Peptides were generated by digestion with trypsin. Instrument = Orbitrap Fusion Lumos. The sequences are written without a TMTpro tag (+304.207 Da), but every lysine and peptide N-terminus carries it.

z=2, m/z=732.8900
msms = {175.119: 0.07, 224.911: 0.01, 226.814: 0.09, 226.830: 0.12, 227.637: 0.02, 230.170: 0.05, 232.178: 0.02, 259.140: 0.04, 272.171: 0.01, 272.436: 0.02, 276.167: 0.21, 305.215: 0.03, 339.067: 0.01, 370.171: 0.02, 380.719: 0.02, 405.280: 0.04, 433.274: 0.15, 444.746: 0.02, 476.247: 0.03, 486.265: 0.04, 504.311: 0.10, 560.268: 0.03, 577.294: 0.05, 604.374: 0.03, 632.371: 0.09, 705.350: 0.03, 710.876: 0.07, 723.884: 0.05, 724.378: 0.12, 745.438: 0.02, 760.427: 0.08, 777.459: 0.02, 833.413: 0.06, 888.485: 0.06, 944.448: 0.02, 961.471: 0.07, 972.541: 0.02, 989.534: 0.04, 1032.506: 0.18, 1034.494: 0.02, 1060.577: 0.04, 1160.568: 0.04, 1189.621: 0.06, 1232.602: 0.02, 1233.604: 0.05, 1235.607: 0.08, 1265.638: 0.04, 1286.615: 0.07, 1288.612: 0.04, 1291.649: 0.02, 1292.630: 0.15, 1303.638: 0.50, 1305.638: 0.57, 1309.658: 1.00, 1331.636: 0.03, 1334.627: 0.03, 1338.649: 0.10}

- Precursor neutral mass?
  Applying (m/z − 1.00728) × 2 yields 1463.765 Da.

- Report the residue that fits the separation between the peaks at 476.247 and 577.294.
  The gap is 101.047, which matches threonine (T), residue mass 101.048.

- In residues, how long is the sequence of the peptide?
  Length: 10 residues.

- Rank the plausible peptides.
  QAQQQTAETR (99%)

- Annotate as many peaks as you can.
  175.12 → y(1)+
276.17 → y(2)+
476.25 → y(4)+
577.29 → y(5)+
705.35 → y(6)+
833.41 → y(7)+
961.47 → y(8)+
1032.51 → y(9)+
433.27 → b(1)+
504.31 → b(2)+
632.37 → b(3)+
760.43 → b(4)+
888.49 → b(5)+
989.53 → b(6)+
1060.58 → b(7)+
1189.62 → b(8)+
259.14 → y(2)-NH3+
560.27 → y(5)-NH3+
944.45 → y(8)-NH3+
405.28 → a(1)+
604.37 → a(3)+
723.88 → prec-H2O++
724.38 → prec-NH3++
305.22 → whole tag

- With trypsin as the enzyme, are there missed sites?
  No missed cleavages.